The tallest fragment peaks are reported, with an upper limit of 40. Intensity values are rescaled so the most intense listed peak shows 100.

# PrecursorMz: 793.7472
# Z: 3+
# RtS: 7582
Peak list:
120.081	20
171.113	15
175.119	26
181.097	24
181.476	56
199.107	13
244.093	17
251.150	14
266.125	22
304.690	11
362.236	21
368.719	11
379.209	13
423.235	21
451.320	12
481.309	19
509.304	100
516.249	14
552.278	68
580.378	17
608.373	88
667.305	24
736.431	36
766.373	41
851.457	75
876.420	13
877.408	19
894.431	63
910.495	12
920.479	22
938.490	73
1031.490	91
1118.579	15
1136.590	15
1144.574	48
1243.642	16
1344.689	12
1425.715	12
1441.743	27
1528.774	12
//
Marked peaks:
mz,ion
175.119,y1 +R
423.235,y3 +TF
552.278,y4 +E
667.305,y5 +D
766.373,y6 +V
894.431,y7 +Q
1031.490,y8 +H
516.249,y8²⁺
1144.574,y9 +I
1243.642,y10 +V
1344.689,y11 +T
1441.743,y12 +P
1528.774,y13 +S
362.236,b1 +(tmtpro)-G
509.304,b2 +F
608.373,b3 +V
736.431,b4 +Q
851.457,b5 +D
938.490,b6 +S
1136.590,b8 +PT
876.420,y7-H2O
877.408,y7-NH3
920.479,b6-H2O
1118.579,b8-H2O
481.309,a2
580.378,a3
910.495,a6
171.113,PT-CO internal
181.097,PT-H2O internal
199.107,PT internal
244.093,QD internal
251.150,IH internal
266.125,HQ internal
379.209,IHQ internal
120.081,immonium F
Proposed sequence: (tmtpro)-GFVQDSPTVIHQVDETFR, 0.99
Modifications: a TMTpro tag on the N-terminus; Matched intensity: 92%; Backbone bonds with an ion: 16 of 17; Source protein: Protein OSCP1 (Oscp1, Q8BHW2); Protein positions: 124-141; Species: Mus musculus; Measured neutral mass: 2378.220 Da; Residues whose order the peaks leave open: T16-F17

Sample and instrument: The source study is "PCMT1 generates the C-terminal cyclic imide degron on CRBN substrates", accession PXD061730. The study covers Homo sapiens and Mus musculus. Recorded for this sample: run type: fraction series; material: hippocampus; tmt channels: wild type and Crbn knockout mice (4 each); fraction: 4. Protease: trypsin. MS instrument: Orbitrap Eclipse | fragmentation: HCD.